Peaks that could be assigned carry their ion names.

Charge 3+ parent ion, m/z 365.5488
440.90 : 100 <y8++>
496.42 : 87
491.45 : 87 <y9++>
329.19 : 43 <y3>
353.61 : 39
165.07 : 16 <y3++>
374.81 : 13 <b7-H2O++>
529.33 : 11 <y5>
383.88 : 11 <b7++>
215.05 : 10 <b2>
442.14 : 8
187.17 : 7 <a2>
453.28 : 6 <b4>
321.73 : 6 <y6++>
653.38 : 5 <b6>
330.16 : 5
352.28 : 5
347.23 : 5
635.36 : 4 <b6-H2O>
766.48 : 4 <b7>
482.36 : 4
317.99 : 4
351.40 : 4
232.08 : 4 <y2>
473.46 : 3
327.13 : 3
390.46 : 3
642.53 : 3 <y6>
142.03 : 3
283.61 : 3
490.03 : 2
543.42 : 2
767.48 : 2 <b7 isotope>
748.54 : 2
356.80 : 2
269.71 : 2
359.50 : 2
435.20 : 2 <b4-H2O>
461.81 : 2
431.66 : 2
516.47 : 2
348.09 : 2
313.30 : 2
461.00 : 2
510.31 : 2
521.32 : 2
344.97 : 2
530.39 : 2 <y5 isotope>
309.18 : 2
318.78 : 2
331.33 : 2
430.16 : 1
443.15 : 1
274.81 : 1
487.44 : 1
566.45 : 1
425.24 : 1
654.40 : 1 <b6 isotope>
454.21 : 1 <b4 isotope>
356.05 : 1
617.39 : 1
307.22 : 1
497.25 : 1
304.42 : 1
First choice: LTTHISLPGR - 0.99
Calculated monoisotopic mass: 1093.6244 Da
Precursor error: +0.2 ppm
Cleavages seen: 7 of 9

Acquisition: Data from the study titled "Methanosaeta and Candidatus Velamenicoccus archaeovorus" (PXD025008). The sample: run type: fraction series; organism: Methanosaeta and Candidatus Velamenicoccus archaeovorus (enrichment culture); material: cells; medium: methanogenic medium with limonene as carbon source; extract: 10 000 S pellet (10kS cells); fraction: gel slice 01. Proteolysis: trypsin. These are CID spectra acquired on LTQ Orbitrap Velos. Fragment masses are of low resolution, good to about 0.5 m/z.